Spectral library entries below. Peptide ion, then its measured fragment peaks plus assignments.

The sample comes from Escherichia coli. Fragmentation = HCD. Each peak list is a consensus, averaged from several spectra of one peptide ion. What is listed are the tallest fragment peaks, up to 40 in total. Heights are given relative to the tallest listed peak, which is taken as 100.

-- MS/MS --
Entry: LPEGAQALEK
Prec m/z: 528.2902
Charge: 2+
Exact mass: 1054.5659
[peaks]
(102.055 5) immonium E
(110.072 16)
(120.081 5)
(129.102 16) y1-H2O
(130.086 9) y1-NH3
(131.081 4)
(136.076 9)
(147.113 16) y1
(159.076 4)
(171.149 11)
(175.119 12)
(183.149 13) a2
(185.128 4) internal-AL
(199.108 13) internal-PE-CO
(199.180 48)
(211.144 9) b2
(227.102 16) internal-PE
(227.175 23)
(258.145 6) y2-H2O
(276.155 6) y2
(298.212 5)
(389.241 4) y3
(429.204 4)
(459.294 4)
(460.276 5) y4
(462.743 5) y9-H2O++
(471.747 100) y9++
(554.257 6) internal-PEGAQA
(571.287 5)
(582.271 5)
(667.340 6) b7
(688.399 12)
(716.393 37) y7
(738.360 4)
(759.435 18)
(827.425 5) y8-H2O
(830.473 66)
(845.435 36) y8
(942.488 17) y9
(943.551 14)
Probability: 99%